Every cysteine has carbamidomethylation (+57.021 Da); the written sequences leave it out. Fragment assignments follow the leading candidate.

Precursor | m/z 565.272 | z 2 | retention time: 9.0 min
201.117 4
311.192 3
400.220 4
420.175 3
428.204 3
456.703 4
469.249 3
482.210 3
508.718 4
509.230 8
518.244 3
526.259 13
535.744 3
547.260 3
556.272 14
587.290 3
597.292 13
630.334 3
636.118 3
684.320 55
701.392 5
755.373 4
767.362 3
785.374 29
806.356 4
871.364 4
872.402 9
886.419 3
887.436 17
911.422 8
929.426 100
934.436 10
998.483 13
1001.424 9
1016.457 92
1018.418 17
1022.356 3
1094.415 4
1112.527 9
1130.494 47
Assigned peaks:
428.204 b5-H2O
456.703 y9-NH3²⁺
509.230 y4-NH3
526.259 y4
556.272 prec-H2O²⁺
597.292 y5
684.320 y6
767.362 b8
785.374 y7
872.402 y8
911.422 y9-H2O
929.426 y9
1016.457 y10
Proposed peptides: {"ISGSTSAYSTR": "firm"}
Mods: none; Chemical formula: C46H76N14O19; Protein match: D-isomer specific 2-hydroxyacid dehydrogenase NAD-binding domain-containing protein (PDIGIT_LOCUS1772, A0A9W4U5I2); Residues: 332-342; Protein's organism: Periconia digitata; Cleavage: one end was not made by the enzyme

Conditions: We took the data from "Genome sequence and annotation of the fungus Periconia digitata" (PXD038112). The biological material was derived from Periconia digitata. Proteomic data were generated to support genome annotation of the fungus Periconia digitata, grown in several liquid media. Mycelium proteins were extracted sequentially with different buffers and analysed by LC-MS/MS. The sample: strain: Y3 (CNCM I-4278); material: mycelium. Enzyme: trypsin. The peptides were measured on timsTOF Pro.